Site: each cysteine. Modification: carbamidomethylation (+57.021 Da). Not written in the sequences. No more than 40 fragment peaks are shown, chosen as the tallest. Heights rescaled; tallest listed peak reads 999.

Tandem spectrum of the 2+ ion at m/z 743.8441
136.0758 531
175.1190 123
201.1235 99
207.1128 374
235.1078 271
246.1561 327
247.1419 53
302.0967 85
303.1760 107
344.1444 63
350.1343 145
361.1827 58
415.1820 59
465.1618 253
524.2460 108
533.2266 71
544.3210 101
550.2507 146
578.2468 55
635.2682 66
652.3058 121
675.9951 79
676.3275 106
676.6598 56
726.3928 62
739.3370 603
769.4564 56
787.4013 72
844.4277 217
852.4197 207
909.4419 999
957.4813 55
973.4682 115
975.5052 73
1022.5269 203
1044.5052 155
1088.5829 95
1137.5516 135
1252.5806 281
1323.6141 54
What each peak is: y1 175.1190 | y2 246.1561 | y3 361.1827 | y4 524.2460 | y5 652.3058 | y6 739.3370 | y7 852.4197 | y8 909.4419 | y9 1022.5269 | y10 1137.5516 | y11 1252.5806 | y12 1323.6141 | b2 235.1078 | b3 350.1343 | b4 465.1618 | b5 578.2468 | b6 635.2682 | a2 207.1128 | a5 550.2507 | int. LS 201.1235 | int. ADD 302.0967 | int. DDL 344.1444 | int. ADDL 415.1820 | imm Y 136.0758
Putative peptide: YADDLGLSQYDAR
Conf.: 99%
Next best: n/a
PTMs: none | Elemental formula: C64H95N17O24 | Monoisotopic mass: 1485.6736 Da | Cleavages seen: 12 of 12 | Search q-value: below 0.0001 | Precursor neutral mass: 1485.674 Da

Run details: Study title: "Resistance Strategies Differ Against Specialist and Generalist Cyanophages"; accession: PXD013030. Sample conditions: organism: Synechococcus; treatment: cyanophage infection. The enzyme used for digestion was trypsin. Which instrument and fragmentation? Q Exactive and HCD.